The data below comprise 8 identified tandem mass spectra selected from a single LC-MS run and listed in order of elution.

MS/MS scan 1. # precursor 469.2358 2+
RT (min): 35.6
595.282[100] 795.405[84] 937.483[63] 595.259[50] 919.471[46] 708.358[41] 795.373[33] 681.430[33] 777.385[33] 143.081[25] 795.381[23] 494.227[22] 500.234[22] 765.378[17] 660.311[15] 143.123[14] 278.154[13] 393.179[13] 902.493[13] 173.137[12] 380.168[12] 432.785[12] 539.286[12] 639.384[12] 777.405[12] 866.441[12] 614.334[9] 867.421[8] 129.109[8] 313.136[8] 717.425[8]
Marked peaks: b2 at 143.081, y2 at 278.154, y3 at 393.179, y4 at 494.227, y5 at 595.282, b7 at 660.311, y6 at 708.358, y7-H2O at 777.385, y7 at 795.381, y8 at 866.441
Best match: AASITTDMK - 0.99
Mods: none | Monoisotopic mass: 936.4586 Da | Cleavages seen: 7 of 8 | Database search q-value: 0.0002

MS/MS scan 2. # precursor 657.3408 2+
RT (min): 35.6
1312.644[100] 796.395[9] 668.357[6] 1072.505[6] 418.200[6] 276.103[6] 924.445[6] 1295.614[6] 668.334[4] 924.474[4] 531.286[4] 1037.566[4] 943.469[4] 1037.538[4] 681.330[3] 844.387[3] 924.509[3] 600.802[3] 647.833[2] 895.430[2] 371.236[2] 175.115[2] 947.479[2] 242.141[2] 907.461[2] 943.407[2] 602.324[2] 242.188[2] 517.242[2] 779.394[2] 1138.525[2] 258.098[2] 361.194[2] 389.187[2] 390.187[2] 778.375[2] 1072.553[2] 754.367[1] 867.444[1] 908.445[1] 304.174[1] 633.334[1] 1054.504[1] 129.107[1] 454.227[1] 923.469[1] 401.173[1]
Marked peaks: b2 at 242.188, b3 at 371.236, y10^2+ at 600.802, y6 at 681.330, y7 at 844.387, y8 at 943.469, b8 at 947.479, y9-H2O at 1054.504, y9 at 1072.505
Best match: IKEVYAQDYGK - 0.90
Mods: none | Monoisotopic mass: 1312.6663 Da | Cleavages seen: 6 of 10 | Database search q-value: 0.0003

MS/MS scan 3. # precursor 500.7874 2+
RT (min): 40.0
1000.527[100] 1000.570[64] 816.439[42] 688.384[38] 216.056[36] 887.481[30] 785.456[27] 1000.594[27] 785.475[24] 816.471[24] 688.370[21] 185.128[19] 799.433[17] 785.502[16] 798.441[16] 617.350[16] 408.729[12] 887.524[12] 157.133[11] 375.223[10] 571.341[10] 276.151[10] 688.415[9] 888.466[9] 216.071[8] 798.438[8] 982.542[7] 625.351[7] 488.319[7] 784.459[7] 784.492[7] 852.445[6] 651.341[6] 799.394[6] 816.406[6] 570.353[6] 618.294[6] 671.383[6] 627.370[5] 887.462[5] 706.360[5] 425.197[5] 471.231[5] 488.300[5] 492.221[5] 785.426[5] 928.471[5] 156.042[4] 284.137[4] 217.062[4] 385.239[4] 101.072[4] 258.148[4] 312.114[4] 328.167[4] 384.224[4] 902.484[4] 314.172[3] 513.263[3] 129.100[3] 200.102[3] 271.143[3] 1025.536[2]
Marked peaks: Q immonium at 101.072, a2 at 157.133, b2 at 185.128, y2-H2O at 258.148, y2 at 276.151, int AEL at 314.172, y3 at 375.223, b4 at 384.224, y7^2+ at 408.729, y4 at 488.300, b5 at 513.263, y5 at 617.350, y6 at 688.384, y7-H2O at 798.438, y7 at 816.439, y8 at 887.481, precursor at 1000.570
Best match: LAQAELVEK - 0.99
Mods: none | Monoisotopic mass: 999.5601 Da | Cleavages seen: 7 of 8 | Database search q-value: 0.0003

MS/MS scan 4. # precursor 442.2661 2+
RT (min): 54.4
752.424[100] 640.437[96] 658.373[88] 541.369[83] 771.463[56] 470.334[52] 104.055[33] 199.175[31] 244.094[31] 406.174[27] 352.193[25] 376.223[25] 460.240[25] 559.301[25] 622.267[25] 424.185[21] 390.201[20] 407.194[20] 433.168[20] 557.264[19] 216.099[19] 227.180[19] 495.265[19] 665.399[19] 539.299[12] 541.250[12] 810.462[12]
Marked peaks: a2 at 216.099, b2 at 244.094, y4 at 470.334, y5 at 541.369, y6 at 640.437
Best match: NEVAPLLK - 0.90
Mods: none | Monoisotopic mass: 882.5175 Da | Cleavages seen: 3 of 7 | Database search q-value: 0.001

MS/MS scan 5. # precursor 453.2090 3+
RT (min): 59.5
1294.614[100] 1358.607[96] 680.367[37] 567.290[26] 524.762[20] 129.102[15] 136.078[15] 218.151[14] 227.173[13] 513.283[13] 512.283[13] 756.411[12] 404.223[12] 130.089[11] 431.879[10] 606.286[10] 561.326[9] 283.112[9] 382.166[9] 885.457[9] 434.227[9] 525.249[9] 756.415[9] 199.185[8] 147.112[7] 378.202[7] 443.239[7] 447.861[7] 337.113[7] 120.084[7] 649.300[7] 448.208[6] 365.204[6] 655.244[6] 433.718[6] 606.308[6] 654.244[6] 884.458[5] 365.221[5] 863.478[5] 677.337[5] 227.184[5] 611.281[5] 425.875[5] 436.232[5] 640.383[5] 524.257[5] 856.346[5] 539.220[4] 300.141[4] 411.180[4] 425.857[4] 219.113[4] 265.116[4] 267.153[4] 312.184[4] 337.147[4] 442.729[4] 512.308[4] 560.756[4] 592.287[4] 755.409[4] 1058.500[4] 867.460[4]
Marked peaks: y1-H2O at 129.102, y1-NH3 at 130.089, Y immonium at 136.078, y1 at 147.112, y2 at 218.151, a2 at 283.112, y5-NH3^2+ at 312.184, y3 at 365.221, y6^2+ at 378.202, precursor-CH4SO^3+ at 431.879, y7-H2O^2+ at 433.718, y7^2+ at 442.729, y4 at 512.283, y8^2+ at 524.257, y5 at 640.383, b5-CH4SO at 654.244, y6 at 755.409, y7 at 884.458
Best match: M(ox)YYEDKFFAK - 0.99
Mods: oxidation on M1 | Monoisotopic mass: 1356.6060 Da | Cleavages seen: 8 of 9 | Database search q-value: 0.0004

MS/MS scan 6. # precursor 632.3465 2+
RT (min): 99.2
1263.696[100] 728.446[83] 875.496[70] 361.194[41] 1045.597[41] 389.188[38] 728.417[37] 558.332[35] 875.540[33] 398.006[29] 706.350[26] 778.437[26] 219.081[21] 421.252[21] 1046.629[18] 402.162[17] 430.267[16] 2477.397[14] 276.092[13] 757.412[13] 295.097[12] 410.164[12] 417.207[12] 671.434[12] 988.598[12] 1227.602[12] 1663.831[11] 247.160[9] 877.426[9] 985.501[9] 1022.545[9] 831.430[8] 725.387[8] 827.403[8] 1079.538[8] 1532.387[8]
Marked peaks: b2 at 219.081, b4 at 389.188, y5 at 558.332, b7 at 706.350, y7 at 728.446, y8 at 875.496, y9 at 988.598, y10 at 1045.597
Best match: M(ox)AGIFGIQGVVR - 0.90
Mods: oxidation on M1 | Monoisotopic mass: 1262.6805 Da | Cleavages seen: 5 of 11 | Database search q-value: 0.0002

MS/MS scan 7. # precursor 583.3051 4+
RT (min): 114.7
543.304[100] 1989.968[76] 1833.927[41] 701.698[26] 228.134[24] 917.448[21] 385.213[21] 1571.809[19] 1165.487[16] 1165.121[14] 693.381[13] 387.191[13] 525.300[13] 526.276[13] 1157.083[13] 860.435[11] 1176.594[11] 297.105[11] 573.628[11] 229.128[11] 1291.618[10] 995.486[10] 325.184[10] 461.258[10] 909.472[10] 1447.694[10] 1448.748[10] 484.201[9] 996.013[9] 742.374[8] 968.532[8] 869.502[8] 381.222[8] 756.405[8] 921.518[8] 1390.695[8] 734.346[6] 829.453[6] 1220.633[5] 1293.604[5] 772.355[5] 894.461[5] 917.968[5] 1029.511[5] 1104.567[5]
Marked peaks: b2 at 228.134, y4-NH3 at 526.276, y4 at 543.304, y14^3+ at 573.628, y18^3+ at 701.698, b7-NH3 at 742.374, b16^2+ at 894.461, y15^2+ at 917.448, y17^2+ at 995.486, y13 at 1571.809, y15 at 1833.927, y17 at 1989.968
Best match: LNLGVDFSDIKLEDLDPRDR - 0.90
Mods: none | Monoisotopic mass: 2329.1914 Da | Cleavages seen: 6 of 19 | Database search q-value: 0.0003

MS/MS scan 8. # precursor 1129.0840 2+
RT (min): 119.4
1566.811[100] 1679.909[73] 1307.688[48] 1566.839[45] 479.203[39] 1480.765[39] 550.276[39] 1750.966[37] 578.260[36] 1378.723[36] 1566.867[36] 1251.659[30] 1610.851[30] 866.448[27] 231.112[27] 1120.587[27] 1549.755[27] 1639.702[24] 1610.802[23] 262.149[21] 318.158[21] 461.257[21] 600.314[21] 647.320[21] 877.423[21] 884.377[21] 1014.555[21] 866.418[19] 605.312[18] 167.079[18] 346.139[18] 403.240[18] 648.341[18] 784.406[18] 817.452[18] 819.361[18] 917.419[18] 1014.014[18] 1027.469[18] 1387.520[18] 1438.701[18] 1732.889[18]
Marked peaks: b2 at 231.112, b5 at 578.260, y18^2+ at 1014.014, precursor-NH3^2+ at 1120.587, y11 at 1307.688, y12 at 1378.723, y14-NH3 at 1549.755, y14 at 1566.811, y15 at 1679.909, y16-H2O at 1732.889, y16 at 1750.966
Best match: MVEFAISTAVQALDRYEVSK - 0.90
Mods: none | Monoisotopic mass: 2256.1460 Da | Cleavages seen: 6 of 19 | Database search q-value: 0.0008

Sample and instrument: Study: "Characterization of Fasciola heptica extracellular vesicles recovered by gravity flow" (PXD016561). Species of origin: Fasciola hepatica. Extracellular vesicles from 5 h adult worm excretory-secretory culture, concentrated by gravity flow dialysis (1000 kDa) and 0.2 µm filtered; in-solution trypsin digestion, C18 stage tip, nanoLC-ESI-MS/MS on Orbitrap Fusion, Mascot/Scaffold search. Conditions of this sample: material: extracellular vesicles from excretory-secretory products; time: adult stage, 5 h culture; extract: gravity flow dialysis isolation. Proteolysis: trypsin.